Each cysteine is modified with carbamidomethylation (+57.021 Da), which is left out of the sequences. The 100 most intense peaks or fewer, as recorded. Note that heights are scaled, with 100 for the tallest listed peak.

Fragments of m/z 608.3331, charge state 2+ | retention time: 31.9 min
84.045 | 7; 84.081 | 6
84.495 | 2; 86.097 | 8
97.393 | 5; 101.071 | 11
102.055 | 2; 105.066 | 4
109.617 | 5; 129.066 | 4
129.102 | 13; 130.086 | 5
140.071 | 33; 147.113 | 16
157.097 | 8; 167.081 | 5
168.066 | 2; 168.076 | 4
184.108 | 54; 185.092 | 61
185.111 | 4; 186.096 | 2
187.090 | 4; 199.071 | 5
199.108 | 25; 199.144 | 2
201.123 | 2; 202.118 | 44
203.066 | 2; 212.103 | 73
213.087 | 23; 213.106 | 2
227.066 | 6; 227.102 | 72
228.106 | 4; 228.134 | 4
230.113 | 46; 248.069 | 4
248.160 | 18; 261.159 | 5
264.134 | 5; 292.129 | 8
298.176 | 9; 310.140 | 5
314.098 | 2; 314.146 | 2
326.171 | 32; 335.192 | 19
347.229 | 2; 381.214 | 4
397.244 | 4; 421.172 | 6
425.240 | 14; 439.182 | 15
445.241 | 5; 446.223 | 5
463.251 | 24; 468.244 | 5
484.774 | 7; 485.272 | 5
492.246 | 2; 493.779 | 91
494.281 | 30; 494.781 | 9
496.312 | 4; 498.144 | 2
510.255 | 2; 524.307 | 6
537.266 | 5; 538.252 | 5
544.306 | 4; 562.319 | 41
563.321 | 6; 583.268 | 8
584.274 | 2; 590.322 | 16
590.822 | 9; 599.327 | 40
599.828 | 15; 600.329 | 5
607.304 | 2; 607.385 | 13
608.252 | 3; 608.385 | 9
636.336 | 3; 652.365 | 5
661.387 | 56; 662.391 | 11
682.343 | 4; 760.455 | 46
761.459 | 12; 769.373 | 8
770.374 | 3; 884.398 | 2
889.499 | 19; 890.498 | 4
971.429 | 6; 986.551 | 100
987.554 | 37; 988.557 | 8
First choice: QTPEVVVQSTK (almost certain)
Modified residues: none
Mass error: +0.8 ppm
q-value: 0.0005
Taxon: Porites lobata
Peptide ends: one end was not made by the enzyme
Peak labels: immonium E-18 at 84.045 | immonium K-17 at 84.081 | a1 at 101.071 | immonium E at 102.055 | y1-18 at 129.102 | y1-17 at 130.086 | y1 at 147.113 | internal TP at 199.108 | internal VV at 199.144 | a2 at 202.118 | b2-18 at 212.103 | b2-17 at 213.087 | b2-18 isotope at 213.106 | internal PE at 227.102 | internal PE isotope at 228.106 | internal VQ at 228.134 | b2 at 230.113 | y2 at 248.160 | b3-17 at 310.140 | internal PEV at 326.171 | y3 at 335.192 | internal PEVV at 425.240 | b4-17 at 439.182 | y4-18 at 445.241 | y4-17 at 446.223 | y4 at 463.251 | y9-18^2 at 484.774 | y9-18^2 isotope at 485.272 | y9^2 at 493.779 | y9^2 isotope at 494.281 | y9^2 2nd isotope at 494.781 | internal PEVVV at 524.307 | b5-18 at 537.266 | b5-17 at 538.252 | y10^2 at 544.306 | y5 at 562.319 | y5 isotope at 563.321 | parent-18^2 at 599.327 | parent-18^2 isotope at 599.828 | parent-18^2 2nd isotope at 600.329 | b6-18 at 636.336 | internal PEVVVQ at 652.365 | y6 at 661.387 | y6 isotope at 662.391 | y7 at 760.455 | y7 isotope at 761.459 | y8 at 889.499 | y8 isotope at 890.498 | y9 at 986.551 | y9 isotope at 987.554 | y9 2nd isotope at 988.557

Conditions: The sample material stems from Porites lobata. Coral host S9 fraction in 6 M urea, centrifuged to remove zooxanthellae; reduced, alkylated, trypsin-digested; nanoLC C18 (5-35% acetonitrile, 90 min) on Q Exactive, top-20 DDA, triplicate injections, QC every 5th injection. Cleavage enzyme: trypsin. Data were collected with HCD fragmentation on Q Exactive.